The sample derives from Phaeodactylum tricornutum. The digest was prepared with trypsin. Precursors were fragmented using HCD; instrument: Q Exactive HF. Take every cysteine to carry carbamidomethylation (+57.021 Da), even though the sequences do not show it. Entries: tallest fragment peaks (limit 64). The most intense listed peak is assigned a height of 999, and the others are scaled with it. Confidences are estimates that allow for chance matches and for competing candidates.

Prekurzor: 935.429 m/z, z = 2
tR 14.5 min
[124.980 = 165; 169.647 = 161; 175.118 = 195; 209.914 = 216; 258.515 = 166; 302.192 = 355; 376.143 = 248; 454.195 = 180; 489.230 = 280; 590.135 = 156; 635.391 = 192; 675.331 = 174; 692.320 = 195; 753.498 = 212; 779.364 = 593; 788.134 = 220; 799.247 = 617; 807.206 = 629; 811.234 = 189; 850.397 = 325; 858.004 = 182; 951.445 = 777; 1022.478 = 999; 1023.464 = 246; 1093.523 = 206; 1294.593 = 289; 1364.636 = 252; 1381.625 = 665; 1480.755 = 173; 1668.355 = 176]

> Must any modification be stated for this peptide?
The answer is no.

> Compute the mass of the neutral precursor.
From (m/z − 1.00728) × 2 we get 1868.843 Da.

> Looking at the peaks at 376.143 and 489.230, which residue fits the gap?
Peak-to-peak difference 113.087; matches leucine or isoleucine (L/I), residue mass 113.084.

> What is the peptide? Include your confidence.
SSSNLSSNAATASASNASSR 99%

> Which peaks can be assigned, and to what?
175.12	y1+
692.32	y7+
779.36	y8+
850.40	y9+
951.45	y10+
1022.48	y11+
1093.52	y12+
1294.59	y14+
1381.63	y15+
376.14	b4+
489.23	b5+

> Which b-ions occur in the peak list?
b4 and b5.

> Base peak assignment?
m/z 1022.478 is assigned as y11+, that is, the last 11 residues (ATASASNASSR), charge 1+.

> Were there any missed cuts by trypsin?
Missed cleavages: none.